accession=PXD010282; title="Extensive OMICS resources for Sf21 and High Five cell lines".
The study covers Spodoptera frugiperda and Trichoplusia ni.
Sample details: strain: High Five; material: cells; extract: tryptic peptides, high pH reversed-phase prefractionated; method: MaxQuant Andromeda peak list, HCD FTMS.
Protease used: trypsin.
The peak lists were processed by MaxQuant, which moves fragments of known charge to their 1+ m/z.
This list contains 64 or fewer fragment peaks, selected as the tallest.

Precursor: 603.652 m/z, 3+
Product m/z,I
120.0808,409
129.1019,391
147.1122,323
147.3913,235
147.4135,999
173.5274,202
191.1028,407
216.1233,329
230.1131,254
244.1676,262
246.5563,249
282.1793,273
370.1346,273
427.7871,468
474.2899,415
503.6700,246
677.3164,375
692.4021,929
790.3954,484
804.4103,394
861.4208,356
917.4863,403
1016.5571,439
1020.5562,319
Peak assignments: y1 +K at 147.1122 | y4 +IVD at 474.2899 | y6 +FA at 692.4021 | b7 at 677.3164 | b8 +L at 790.3954 | b9 +A at 861.4208 | y1-H2O at 129.1019 | imm F at 120.0808
Leading candidate: TGKTDSSLAQQFAIVDK
Posterior probability: 0.90
Also possible: none in contention
Mods: none | Share of listed intensity explained: 39% | Cleavages seen: 6 of 16 | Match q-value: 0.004 | Precursor neutral mass: 1807.934 Da | Stretches of unproven order: T1-S7, F12-A13, I14-D16